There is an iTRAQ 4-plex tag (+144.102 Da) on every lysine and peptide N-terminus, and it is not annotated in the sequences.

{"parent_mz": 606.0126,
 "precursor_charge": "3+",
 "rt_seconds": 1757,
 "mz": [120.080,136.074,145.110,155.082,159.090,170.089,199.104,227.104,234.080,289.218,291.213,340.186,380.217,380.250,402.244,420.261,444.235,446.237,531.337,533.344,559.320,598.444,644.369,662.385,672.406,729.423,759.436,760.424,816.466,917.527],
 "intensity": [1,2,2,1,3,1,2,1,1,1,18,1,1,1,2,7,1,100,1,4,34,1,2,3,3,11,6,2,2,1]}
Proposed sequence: SVDILGLGTGPELEK (prob. 99%)
Theoretical neutral mass: 1815.0233 Da; Bonds covered: 11 of 14; Source protein: Cytosol aminopeptidase domain-containing protein (COLO4_18809, A0A1R3J7R5); Residues whose order the peaks leave open: S1-D3, L7-G8
Marked peaks: 291.213 (y1), 420.261 (y2), 533.344 (y3), 662.385 (y4), 759.436 (y5), 380.217 (y5++), 816.466 (y6), 917.527 (y7), 446.237 (b3), 559.320 (b4), 672.406 (b5), 729.423 (b6), 402.244 (y2-H2O), 644.369 (y4-H2O), 155.082 (int(GP)), 199.104 (int(PE-CO)), 227.104 (int(PE)), 340.186 (int(PEL)), 145.110 (cleaved tag)

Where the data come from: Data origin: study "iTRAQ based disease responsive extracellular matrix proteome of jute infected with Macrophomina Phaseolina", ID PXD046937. Organism: Corchorus olitorius. Sample details: run type: fraction series; material: seedling extracellular matrix; extract: CaCl2-extracted cell wall proteins; itraq mix: uninfected control (114), Macrophomina phaseolina infected 24 h (115), 48 h (116), 96 h (117); fraction: SCX fraction 7. Proteolysis: trypsin. Data were collected on TripleTOF 6600.